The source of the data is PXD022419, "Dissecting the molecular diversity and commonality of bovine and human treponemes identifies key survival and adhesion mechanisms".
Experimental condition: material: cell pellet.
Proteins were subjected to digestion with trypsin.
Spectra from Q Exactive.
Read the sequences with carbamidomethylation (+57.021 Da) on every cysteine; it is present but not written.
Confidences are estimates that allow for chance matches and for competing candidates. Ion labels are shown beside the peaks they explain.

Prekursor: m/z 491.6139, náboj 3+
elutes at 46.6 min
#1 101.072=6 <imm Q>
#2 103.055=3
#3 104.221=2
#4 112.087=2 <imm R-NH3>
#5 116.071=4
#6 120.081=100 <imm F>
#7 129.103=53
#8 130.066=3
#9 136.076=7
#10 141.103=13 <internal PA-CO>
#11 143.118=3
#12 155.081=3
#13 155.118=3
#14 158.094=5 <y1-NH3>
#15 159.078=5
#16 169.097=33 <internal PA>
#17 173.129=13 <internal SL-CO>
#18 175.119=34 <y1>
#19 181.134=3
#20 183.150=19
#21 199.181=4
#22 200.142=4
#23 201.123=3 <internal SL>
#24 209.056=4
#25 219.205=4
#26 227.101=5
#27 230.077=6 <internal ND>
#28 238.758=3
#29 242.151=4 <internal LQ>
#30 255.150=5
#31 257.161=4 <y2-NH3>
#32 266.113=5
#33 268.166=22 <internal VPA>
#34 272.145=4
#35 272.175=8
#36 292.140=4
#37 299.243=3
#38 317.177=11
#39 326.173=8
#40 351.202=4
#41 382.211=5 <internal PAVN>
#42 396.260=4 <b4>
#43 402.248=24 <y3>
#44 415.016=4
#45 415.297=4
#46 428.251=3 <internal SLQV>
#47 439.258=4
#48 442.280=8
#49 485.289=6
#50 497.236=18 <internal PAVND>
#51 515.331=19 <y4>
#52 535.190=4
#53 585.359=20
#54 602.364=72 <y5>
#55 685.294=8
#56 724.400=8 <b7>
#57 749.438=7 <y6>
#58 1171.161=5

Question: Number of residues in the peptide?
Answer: Residues: 13.

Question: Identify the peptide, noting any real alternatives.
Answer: KVPAVNDFSLQVR (prob. 99%)

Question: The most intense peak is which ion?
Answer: The peak at m/z 120.081 is imm F: the immonium ion of phenylalanine.

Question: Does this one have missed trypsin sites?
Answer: 1 (after K1).

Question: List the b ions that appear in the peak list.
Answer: b4 and b7.

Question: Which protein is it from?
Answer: ABC transporter domain-containing protein (HMPREF9195_00119, A0AA87NUA9, Treponema medium), residues 261 to 273.